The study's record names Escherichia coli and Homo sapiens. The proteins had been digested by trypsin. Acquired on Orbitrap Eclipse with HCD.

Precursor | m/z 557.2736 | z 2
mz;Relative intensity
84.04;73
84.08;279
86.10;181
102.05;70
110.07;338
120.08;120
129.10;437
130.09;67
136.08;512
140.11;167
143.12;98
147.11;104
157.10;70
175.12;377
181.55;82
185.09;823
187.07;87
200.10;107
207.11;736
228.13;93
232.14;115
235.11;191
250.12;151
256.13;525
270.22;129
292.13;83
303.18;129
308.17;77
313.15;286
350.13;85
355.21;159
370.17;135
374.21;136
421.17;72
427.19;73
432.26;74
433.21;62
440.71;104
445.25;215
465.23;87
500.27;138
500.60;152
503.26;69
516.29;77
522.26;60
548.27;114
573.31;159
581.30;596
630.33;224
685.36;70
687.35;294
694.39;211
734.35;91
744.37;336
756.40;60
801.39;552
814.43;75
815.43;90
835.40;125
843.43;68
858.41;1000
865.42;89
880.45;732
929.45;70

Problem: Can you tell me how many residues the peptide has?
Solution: 15 residues in total.

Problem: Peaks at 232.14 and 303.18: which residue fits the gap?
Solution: The difference is 71.04, which corresponds to alanine (A), residue mass 71.04.

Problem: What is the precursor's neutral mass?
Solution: The neutral mass is 1112.533 Da, from (m/z − 1.00728) × 2.

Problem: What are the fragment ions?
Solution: y1 +R 175.12, y2 +G 232.14, y3 +A 303.18, y4 +A 374.21, y5 +A 445.25, y6 +A 516.29, y7 +G 573.31, y8 +G 630.33, y9 +G 687.35, y10 +G 744.37, y11 +G 801.39, y12 +G 858.41, y13 +A 929.45, y13 2+ 465.23, b2 +[Acetyl]-AA 185.09, b3 +A 256.13, b4 +G 313.15, b5 +G 370.17, b6 +G 427.19, a2 157.10, a3 228.13, precursor-H2O 2+ 548.27, internal AAG 200.10

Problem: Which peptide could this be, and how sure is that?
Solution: [Acetyl]-AAAGGGGGGAAAAGR (firm)